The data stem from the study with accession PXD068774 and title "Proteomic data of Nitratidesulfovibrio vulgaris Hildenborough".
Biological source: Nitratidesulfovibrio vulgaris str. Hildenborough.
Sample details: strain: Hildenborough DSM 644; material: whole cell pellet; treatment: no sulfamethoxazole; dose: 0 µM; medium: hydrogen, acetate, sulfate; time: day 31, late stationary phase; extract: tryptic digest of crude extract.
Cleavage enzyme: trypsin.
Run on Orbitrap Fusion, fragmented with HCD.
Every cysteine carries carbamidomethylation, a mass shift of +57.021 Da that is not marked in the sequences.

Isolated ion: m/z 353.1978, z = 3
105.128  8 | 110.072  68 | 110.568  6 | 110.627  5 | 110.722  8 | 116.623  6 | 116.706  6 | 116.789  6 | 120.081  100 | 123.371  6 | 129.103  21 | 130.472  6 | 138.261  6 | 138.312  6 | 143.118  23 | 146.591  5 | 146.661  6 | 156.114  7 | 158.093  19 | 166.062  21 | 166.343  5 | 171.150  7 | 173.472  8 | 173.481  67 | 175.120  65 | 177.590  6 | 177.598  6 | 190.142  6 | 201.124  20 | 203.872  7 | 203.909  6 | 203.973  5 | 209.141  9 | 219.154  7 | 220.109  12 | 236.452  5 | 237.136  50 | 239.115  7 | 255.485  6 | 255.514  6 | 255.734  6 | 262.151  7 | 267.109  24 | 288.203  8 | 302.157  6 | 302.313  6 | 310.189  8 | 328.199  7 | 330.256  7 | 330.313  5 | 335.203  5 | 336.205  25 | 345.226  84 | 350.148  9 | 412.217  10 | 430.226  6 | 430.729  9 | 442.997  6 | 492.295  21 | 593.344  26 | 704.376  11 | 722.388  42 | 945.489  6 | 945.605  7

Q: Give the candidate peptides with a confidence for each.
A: VVHETFGIR
ID confidence: 99%

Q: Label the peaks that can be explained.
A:
- immonium F, 120.081
- y3, 345.226
- immonium H, 110.072
- y1, 175.120
- int. VH, 237.136
- y6, 722.388
- y5, 593.344
- b3, 336.205
- int. HE, 267.109
- y4, 492.295
- y1-17, 158.093
- y6-18, 704.376
- int. VH-28, 209.141
- y2, 288.203
- y3-17, 328.199
- int. HE-28, 239.115
- a2, 171.150
- y7(2+), 430.226